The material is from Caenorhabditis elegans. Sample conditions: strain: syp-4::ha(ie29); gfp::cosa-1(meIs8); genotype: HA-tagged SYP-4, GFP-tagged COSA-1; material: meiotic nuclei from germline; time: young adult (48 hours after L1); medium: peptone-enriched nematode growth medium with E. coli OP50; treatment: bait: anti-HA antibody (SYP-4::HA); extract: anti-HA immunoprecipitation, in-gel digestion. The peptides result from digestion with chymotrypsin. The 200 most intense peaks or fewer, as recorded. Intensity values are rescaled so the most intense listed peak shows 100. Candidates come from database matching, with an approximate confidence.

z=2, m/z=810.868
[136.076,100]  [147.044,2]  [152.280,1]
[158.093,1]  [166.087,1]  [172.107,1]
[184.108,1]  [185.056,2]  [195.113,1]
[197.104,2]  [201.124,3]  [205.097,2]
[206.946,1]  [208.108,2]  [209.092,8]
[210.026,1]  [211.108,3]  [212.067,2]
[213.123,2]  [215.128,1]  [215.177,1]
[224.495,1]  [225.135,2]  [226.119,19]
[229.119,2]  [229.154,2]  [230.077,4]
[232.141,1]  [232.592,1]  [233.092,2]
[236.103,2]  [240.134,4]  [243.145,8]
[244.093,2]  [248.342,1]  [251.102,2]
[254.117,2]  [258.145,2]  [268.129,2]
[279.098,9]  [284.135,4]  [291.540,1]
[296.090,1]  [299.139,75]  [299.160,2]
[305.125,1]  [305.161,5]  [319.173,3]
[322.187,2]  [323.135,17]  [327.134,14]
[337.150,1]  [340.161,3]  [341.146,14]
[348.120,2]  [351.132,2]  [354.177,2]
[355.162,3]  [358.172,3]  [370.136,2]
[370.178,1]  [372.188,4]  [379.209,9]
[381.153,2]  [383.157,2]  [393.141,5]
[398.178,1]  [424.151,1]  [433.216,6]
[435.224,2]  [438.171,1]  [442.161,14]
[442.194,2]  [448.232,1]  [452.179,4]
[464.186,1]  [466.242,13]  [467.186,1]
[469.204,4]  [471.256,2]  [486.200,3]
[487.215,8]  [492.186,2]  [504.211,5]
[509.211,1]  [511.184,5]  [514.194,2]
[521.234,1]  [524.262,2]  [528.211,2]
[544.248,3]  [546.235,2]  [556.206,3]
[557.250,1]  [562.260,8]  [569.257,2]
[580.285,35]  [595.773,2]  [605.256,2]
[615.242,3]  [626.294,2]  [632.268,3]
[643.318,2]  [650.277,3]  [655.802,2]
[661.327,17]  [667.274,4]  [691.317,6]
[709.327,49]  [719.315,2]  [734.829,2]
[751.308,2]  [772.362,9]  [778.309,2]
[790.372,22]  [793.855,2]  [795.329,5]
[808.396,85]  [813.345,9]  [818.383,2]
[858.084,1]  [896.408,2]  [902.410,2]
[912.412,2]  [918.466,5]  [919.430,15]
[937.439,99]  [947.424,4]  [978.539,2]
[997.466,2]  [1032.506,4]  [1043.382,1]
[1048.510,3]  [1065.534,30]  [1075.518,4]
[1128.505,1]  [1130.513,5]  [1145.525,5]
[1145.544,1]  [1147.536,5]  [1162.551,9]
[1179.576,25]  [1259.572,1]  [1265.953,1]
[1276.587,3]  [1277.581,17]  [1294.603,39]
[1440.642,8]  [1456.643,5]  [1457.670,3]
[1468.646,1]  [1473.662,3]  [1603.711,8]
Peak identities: 166.087: y1; 322.187: y2; 379.209: y3; 466.242: y4; 580.285: y5; 709.327: y6; 808.396: y7; 937.439: y8; 1065.534: y9; 1179.576: y10; 1294.603: y11; 1457.670: y12; 327.134: b2; 442.161: b3; 556.206: b4; 813.345: b6; 912.412: b7; 521.234: b8^2+; 650.277: b11^2+; 305.161: y2-NH3; 448.232: y4-H2O; 691.317: y6-H2O; 919.430: y8-H2O; 1048.510: y9-NH3; 524.262: y9-H2O^2+; 1162.551: y10-NH3; 1276.587: y11-H2O; 1277.581: y11-NH3; 1440.642: y12-NH3; 424.151: b3-H2O; 667.274: b5-NH3; 795.329: b6-H2O; 299.139: a2; 528.211: a4; 201.124: EV-CO internal; 211.108: EV-H2O internal; 229.119: EV internal; 230.077: DN internal; 240.134: KE-H2O internal; 243.145: NK internal; 244.093: EN internal; 251.102: YD-CO internal; 258.145: KE internal; 279.098: YD internal; 354.177: NKE-H2O internal; 358.172: DNK internal; 372.188: NKE internal; 393.141: YDN internal; 471.256: NKEV internal; 487.215: DNKE internal; 136.076: imm Y
Possible identities:
- YYDNKEVENSGRF - 0.99
Intensity explained: 70%
From protein: Disorganized muscle protein 1 (dim-1, Q18066)
Neutral mass: 1619.721 Da